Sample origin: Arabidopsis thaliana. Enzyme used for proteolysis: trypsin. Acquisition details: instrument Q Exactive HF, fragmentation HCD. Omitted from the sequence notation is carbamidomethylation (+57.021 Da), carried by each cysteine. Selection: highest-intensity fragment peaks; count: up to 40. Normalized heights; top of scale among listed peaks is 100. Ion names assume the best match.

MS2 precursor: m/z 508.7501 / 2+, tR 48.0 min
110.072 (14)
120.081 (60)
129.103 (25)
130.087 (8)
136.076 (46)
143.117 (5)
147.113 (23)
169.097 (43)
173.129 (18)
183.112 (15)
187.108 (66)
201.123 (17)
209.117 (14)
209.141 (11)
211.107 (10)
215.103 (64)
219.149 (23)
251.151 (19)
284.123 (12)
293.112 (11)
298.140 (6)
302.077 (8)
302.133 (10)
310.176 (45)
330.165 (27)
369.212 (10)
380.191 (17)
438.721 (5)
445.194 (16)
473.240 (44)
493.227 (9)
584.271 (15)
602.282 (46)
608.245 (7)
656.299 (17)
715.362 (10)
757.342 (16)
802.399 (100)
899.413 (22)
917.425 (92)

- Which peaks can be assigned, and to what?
  y1 147.113
y2 310.176
y3 473.240
y4 602.282
y5 715.362
y6 802.399
y7 917.425
b2 215.103
b3 302.133
y1-H2O 129.103
y1-NH3 130.087
y4-H2O 584.271
y7-H2O 899.413
b3-H2O 284.123
a2 187.108
internal-SI-CO 173.129
internal-SI-H2O 183.112
internal-SI 201.123
internal-EY 293.112
internal-SIE 330.165
internal-DSIE 445.194
internal-SIEY 493.227
Imm-Y 136.076

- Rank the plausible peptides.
  VDSIEYYK, 0.99

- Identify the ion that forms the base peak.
  Ion y6 is the peak at m/z 802.399: the last 6 residues (SIEYYK), charge 1+.

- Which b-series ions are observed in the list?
  b2 and b3.

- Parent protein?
  Hyperosmolality-gated Ca2+ permeable channel 1.8 (OSCA1.8, Q9FVQ5), residues 287 to 294 (shared; other genes: 1).